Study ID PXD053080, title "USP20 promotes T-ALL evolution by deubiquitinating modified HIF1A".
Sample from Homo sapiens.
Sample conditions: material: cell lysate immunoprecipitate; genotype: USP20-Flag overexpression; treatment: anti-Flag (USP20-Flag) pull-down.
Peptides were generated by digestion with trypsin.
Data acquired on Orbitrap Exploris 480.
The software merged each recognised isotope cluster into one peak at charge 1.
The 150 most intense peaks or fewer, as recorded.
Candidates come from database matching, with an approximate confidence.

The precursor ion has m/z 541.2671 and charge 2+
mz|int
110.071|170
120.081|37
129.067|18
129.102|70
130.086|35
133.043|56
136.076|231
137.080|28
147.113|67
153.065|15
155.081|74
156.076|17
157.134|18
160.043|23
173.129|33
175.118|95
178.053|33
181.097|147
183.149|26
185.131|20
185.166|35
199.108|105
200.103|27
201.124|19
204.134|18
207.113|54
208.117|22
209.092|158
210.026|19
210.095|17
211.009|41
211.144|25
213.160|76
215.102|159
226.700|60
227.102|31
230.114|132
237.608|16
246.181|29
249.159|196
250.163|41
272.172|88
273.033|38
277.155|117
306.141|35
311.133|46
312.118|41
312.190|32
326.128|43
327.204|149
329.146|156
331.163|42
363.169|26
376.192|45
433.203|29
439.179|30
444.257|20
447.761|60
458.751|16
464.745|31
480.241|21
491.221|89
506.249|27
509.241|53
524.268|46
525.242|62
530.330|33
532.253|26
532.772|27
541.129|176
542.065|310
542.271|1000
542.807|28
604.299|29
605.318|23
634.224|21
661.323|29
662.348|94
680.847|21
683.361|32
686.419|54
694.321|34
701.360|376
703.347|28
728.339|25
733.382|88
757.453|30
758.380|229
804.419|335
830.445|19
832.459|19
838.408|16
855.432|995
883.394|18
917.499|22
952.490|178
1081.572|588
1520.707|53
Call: EPPGPIDNSR (prob. 0.99)
Chemical formula: C45H72N14O17
Backbone bonds with an ion: 8 of 9
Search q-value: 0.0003
Protein's organism: Homo sapiens
Precursor neutral mass: 1080.520 Da
Peak assignments:
mz,ion
175.118,y1 +R
376.192,y3 +NS
491.221,y4 +D
604.299,y5 +I
701.360,y6 +P
758.380,y7 +G
855.432,y8 +P
952.490,y9 +P
227.102,b2 +EP
838.408,y8-NH3
209.092,b2-H2O
306.141,b3-H2O
363.169,b4-H2O
199.108,a2
532.253,prec-H2O++
480.241,internal PGPID
210.095,b2-H2O 13C